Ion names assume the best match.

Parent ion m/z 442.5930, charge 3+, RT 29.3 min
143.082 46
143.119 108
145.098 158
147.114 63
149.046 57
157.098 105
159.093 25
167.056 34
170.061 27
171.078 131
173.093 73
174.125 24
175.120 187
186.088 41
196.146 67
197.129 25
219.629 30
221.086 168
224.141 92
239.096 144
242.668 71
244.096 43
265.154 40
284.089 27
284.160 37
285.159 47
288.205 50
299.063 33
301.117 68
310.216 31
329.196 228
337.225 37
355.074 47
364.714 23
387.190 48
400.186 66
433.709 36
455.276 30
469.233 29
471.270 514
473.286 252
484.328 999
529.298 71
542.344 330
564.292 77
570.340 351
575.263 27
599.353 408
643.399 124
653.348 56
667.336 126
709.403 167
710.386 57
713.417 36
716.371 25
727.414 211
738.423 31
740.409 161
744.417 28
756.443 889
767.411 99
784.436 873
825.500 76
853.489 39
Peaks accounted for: 175.120 = y1 +R; 473.286 = y4 +KGP(+15.99); 756.443 = y7 +P(+15.99)GI; 471.270 = b5; 570.340 = b6 +V; 740.409 = b8 +P(+15.99)G; 853.489 = b9 +I; 455.276 = y4-H2O; 542.344 = a6; 825.500 = a9; 284.160 = internal P(+15.99)GI
Suggested sequence: RGLSGVP(+15.99)GIKGP(+15.99)R (0.75)

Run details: Origin (species): Homo sapiens. FFPE kidney sections; glomeruli laser-microdissected, heat-extracted in Tris/zwittergent, reduced (TCEP), alkylated, trypsin/LysC digested; nanoLC C18 80-min gradient, DDA on Orbitrap Exploris 480 or Q Exactive HF. Conditions of this sample: material: laser-microdissected glomeruli (FFPE kidney biopsy); clinical group: C3 glomerulonephritis. The proteins underwent trypsin digestion.